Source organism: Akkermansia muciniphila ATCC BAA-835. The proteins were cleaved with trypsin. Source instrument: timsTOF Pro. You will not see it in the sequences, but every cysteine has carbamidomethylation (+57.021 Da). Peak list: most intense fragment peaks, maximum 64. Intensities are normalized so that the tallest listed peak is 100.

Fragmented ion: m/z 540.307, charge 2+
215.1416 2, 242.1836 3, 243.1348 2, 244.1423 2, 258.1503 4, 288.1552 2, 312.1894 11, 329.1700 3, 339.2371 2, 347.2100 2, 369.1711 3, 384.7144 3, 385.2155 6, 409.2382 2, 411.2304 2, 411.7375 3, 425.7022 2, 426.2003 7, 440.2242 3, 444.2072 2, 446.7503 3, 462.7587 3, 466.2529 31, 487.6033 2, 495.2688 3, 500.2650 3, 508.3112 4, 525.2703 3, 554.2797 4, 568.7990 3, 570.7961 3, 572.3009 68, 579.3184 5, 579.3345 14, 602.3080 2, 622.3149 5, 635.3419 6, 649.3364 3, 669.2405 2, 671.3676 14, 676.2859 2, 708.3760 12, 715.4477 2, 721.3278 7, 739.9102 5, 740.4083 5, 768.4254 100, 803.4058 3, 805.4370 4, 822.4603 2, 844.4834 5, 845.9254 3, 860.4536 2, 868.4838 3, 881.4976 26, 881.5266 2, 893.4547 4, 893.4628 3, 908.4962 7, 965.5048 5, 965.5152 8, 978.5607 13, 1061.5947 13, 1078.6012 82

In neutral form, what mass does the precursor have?
From (m/z − 1.00728) × 2 we get 1078.599 Da.

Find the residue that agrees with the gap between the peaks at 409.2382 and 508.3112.
Gap 99.0730: valine (V), residue mass 99.0684.

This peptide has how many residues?
The peptide has 10 residues.

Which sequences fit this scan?
TPLPVPEAQK
Probability correct: 99%
Could also be: none

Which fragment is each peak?
312.1894: b3
384.7144: y7++
409.2382: b4
508.3112: b5
554.2797: y5-H2O
572.3009: y5
622.3149: internal-PVPEAQ
671.3676: y6
768.4254: y7
805.4370: b8
881.4976: y8
978.5607: y9
Likely interfering peptide: LGSLELPHGR/2 at m/z 539.80, with y4 466.2529, b5 500.2650, y5 579.3345, y6 708.3760, y9 965.5152